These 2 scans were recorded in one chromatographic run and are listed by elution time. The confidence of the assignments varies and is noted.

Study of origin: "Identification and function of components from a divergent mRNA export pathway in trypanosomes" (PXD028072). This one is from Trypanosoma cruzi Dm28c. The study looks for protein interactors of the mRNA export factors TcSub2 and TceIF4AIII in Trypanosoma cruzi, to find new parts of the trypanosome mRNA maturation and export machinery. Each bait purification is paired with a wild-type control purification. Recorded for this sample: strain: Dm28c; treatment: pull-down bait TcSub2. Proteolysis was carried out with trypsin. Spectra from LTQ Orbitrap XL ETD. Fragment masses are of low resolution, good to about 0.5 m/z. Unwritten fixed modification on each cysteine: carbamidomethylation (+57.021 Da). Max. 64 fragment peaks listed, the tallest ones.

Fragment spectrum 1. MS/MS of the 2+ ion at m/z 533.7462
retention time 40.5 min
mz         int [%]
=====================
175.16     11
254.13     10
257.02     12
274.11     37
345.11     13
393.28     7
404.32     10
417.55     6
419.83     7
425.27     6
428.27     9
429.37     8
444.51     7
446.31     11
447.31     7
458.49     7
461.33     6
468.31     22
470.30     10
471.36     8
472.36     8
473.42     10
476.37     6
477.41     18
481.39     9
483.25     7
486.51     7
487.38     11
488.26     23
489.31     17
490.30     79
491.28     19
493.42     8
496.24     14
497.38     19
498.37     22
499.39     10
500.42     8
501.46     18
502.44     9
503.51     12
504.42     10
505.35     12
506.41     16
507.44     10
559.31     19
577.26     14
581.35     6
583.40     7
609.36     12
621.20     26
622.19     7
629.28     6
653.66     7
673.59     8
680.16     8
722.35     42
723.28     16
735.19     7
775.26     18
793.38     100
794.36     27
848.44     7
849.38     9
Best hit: LCATMPSMR, very high, 99%
Molecular formula: C42H75N13O13S3 | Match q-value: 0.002 | Protein match: N-acetylglucosamine-6-phosphate deacetylase-like protein (TCDM_01242, V5C012) | Position in protein: 169-177
Interpreted peaks: 175.16: y1+; 393.28: y3+; 490.30: y4+; 621.20: y5+; 722.35: y6+; 793.38: y7+; 477.41: y8++; 274.11: b2+; 345.11: b3+; 446.31: b4+; 577.26: b5+; 428.27: b4-H2O+; 559.31: b5-H2O+; 491.28: y4+ 13C; 622.19: y5+ 13C; 723.28: y6+ 13C; 794.36: y7+ 13C

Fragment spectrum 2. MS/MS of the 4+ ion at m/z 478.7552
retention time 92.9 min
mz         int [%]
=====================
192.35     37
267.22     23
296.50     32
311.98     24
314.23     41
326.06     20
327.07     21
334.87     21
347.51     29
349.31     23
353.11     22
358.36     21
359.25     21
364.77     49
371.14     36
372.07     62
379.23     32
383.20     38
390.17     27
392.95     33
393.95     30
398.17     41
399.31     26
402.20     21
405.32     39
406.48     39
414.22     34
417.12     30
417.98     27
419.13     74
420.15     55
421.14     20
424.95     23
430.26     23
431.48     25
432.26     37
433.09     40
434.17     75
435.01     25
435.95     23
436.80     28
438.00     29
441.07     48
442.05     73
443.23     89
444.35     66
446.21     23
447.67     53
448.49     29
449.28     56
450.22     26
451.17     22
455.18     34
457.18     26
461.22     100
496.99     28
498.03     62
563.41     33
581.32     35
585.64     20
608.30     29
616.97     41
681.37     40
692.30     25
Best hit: not identified